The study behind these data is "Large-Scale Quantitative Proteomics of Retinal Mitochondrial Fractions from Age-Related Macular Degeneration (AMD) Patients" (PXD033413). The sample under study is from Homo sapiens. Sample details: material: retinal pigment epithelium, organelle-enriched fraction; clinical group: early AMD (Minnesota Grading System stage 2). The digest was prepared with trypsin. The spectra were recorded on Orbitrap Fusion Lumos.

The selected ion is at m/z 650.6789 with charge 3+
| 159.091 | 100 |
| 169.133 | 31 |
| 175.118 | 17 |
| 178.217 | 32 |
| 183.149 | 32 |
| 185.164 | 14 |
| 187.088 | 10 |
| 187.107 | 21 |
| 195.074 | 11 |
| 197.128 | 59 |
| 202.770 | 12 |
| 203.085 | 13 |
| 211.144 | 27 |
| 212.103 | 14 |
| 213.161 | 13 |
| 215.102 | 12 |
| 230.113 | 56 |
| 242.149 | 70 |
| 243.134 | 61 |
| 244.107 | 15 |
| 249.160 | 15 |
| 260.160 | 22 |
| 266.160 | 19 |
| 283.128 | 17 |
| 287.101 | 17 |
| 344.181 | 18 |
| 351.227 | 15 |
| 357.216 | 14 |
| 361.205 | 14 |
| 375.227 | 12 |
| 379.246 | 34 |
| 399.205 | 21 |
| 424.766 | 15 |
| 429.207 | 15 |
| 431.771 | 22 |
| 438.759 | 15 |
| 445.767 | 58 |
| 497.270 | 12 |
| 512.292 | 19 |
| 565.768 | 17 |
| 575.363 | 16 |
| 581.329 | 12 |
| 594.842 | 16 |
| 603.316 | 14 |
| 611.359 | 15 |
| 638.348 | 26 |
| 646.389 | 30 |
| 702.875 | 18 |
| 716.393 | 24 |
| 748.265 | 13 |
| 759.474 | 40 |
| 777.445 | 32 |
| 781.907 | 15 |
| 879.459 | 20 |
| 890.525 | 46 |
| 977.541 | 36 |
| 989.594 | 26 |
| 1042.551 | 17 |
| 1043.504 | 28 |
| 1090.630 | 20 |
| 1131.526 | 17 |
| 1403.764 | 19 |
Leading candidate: HKIPVMALVGNDAGWTQI
Confidence: 0.99
Alternative assignments: none found
Chemical formula: C88H140N24O24S
Calculated monoisotopic mass: 1949.0193 Da
Mass error: -2.3 ppm
Share of listed intensity explained: 41%
Bonds covered: 10 of 17
Source protein: 2-hydroxyacyl-CoA lyase 2 (ILVBL, A1L0T0)
Protein positions: 537-554
Species: Homo sapiens
Neutral mass: 1949.015 Da
Termini: one end was not made by the enzyme
Labelled peaks:
260.160,y2
361.205,y3
266.160,b2
379.246,b3
575.363,b5
777.445,b7
890.525,b8
445.767,b8 2+
989.594,b9
638.348,b12 2+
1403.764,b14
242.149,y2-H2O
243.134,y2-NH3
344.181,y3-NH3
399.205,internal PVMA
512.292,internal PVMAL
611.359,internal PVMALV
159.091,imm. W